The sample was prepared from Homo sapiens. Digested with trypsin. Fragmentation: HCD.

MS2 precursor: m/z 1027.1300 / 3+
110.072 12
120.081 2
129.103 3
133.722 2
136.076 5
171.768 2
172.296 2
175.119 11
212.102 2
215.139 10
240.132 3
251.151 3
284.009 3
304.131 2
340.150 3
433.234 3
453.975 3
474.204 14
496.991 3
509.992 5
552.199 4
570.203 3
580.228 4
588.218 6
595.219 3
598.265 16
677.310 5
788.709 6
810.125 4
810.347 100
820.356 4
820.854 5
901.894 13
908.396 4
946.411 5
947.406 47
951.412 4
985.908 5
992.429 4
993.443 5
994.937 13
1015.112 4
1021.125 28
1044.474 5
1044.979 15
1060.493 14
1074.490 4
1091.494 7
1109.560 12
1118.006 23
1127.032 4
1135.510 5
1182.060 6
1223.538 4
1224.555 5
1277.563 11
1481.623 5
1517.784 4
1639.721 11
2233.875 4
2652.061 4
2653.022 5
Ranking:
1. ELDDDEKFVSVYGTEEYLHPDMYER (confidence 0.99)
Elemental formula: C136H195N31O49S
Error: +7.8 ppm
Bonds covered: 16 of 24
Organism: Homo sapiens
Neutral mass: 3078.368 Da
Order not fixed by the main ion series: E1-L2, G13-T14, P20-D21, M22-E24
Ions assigned: 810.347: y6; 947.406: y7; 1021.125: precursor-H2O+++; 1118.006: y18++; 598.265: y4; 1060.493: y8; 474.204: y7++; 994.937: y16++; 901.894: y14++; 110.072: H immonium; 1639.721: y13; 175.119: y1; 215.139: a2; 1091.494: b9; 1182.060: y19++; 588.218: b5; 1135.510: b19++; 946.411: y23+++; 820.854: y13++ isotope; 136.076: Y immonium; 1044.474: y17++; 1481.623: y11; 1223.538: y9; 951.412: y15++; 820.356: y13++; 992.429: b8; 251.151: int. LH; 340.150: b3-H2O; 570.203: b5-H2O; 120.081: F immonium